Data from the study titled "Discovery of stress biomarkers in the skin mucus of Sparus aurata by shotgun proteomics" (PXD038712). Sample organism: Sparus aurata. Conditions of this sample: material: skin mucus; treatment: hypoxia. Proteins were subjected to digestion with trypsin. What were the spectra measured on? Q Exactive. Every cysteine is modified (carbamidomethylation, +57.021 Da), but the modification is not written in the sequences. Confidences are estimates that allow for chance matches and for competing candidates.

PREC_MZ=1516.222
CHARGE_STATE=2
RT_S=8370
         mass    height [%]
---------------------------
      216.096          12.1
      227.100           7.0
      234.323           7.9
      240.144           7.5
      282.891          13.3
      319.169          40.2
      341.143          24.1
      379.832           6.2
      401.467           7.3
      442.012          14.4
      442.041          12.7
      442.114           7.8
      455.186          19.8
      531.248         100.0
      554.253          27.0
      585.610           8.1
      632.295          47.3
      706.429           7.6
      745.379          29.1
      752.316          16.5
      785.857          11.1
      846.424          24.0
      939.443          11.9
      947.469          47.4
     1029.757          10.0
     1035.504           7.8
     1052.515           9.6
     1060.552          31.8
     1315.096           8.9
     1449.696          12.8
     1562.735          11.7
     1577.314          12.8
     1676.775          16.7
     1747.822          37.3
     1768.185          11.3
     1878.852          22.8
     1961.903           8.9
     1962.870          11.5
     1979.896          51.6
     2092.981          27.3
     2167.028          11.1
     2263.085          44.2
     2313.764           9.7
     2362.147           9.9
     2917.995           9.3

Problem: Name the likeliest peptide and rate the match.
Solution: TNPENNVGLITMANNCEVLTTLTPDSGR (very strong)

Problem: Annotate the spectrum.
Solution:
y3 319.169
y5 531.248
y6 632.295
y7 745.379
y8 846.424
y9 947.469
y10 1060.552
y14 1562.735
y15 1676.775
y16 1747.822
y17 1878.852
y18 1979.896
y19 2092.981
y21 2263.085
y22 2362.147
b2 216.096
b9 939.443
y18-18 1961.903
y18-17 1962.870
b7-17 752.316
b10-17 1035.504
PE internal 227.100
NPE internal 341.143
NPEN internal 455.186
PENNV internal 554.253

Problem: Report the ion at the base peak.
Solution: The peak at m/z 531.248 belongs to y5, i.e. the last 5 residues (PDSGR), charge 1+.